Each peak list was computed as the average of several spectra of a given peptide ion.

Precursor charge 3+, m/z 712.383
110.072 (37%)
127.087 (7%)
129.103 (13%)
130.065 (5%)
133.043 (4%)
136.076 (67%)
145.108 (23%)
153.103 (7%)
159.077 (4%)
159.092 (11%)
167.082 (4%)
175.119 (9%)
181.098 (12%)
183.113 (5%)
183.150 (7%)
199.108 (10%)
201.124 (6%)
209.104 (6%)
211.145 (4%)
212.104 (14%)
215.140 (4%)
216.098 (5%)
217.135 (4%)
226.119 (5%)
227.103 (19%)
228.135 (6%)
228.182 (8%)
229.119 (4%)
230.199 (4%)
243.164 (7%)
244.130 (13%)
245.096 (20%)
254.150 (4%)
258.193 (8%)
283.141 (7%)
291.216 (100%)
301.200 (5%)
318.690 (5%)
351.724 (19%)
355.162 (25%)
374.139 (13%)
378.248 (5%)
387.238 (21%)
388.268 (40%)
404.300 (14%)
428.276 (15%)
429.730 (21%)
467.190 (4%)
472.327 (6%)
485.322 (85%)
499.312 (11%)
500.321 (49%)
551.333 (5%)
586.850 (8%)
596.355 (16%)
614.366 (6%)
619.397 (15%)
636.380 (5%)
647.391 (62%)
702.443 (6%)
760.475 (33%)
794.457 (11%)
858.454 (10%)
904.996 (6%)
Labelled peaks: 291.22 y1, 388.27 y2, 485.32 y3, 243.16 y3++, 614.37 y4, 858.45 y6, 429.73 y6++, 258.19 b1, 387.24 b2, 500.32 b3, 647.39 b4, 760.48 b5, 596.36 y4-H2O, 794.46 y6-CH4SO, 230.20 a1, 472.33 a3, 619.40 a4, 183.15 int LP-CO, 199.11 int PE-CO, 211.15 int LP, 227.10 int PE, 245.10 int PM(+15.99), 355.16 int PEQ, 374.14 int PM(+15.99)E, 136.08 immonium Y, 145.11 intact tag
Candidate: (+144.10)-LELFLPEQYPM(+15.99)EPPK(+144.10) (99%)
Modifications: an iTRAQ 4-plex tag on the N-terminus, oxidation on M11 and an iTRAQ 4-plex tag on K15 | Chemical formula: C95[13C]6H155N19[15N]2O27S | Explained intensity: 69% | Residues whose order the peaks leave open: P6-Y9, P10-M11

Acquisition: The specimen is from Plasmodium falciparum. Fragmentation was done with HCD.